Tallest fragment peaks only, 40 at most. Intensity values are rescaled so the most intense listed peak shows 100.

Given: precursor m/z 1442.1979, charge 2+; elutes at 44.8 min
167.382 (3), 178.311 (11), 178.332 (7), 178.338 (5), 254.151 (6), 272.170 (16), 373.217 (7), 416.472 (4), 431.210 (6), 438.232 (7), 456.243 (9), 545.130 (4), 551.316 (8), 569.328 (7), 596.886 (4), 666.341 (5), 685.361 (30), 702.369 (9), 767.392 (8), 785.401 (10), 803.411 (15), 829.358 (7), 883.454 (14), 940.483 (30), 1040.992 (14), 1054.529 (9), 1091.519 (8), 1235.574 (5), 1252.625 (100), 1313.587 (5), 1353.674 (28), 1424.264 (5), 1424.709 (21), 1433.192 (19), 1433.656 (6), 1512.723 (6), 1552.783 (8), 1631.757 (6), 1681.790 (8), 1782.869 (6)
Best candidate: ATVTTLDTPNSTEQATPTNGPTPSQTPR (confident, 99%)
Modifications: none | Theoretical neutral mass: 2882.3894 Da | Bond coverage: 14 of 27 | Order not shown by the fragments: A1-D7, P9-S11, P17-T18, P21-T22, P23-Q25, P27-R28
Annotated peaks: 254.151 = b(3)-H2O, 272.170 = y(2), 373.217 = y(3), 431.210 = TTLD internal, 456.243 = b(5)-H2O, 569.328 = b(6)-H2O, 685.361 = y(6), 702.369 = b(7), 785.401 = b(8)-H2O, 803.411 = b(8), 883.454 = y(8), 940.483 = y(9), 1040.992 = y(20)²⁺, 1054.529 = y(10), 1091.519 = y(21)²⁺, 1252.625 = y(12), 1353.674 = y(13), 1424.709 = y(14), 1433.192 = prec-H2O²⁺, 1512.723 = b(15)-H2O, 1552.783 = y(15), 1631.757 = b(16), 1681.790 = y(16), 1782.869 = y(17)

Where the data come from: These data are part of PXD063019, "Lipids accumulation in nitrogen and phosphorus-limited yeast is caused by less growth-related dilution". The study's record names Yarrowia lipolytica and Rhodotorula toruloides. Conditions of this sample: strain: IFO0880; material: cells; method: label-free data-dependent acquisition, Orbitrap Fusion Lumos. The peptides come from proteins digested with trypsin. The experiment used HCD for fragmentation.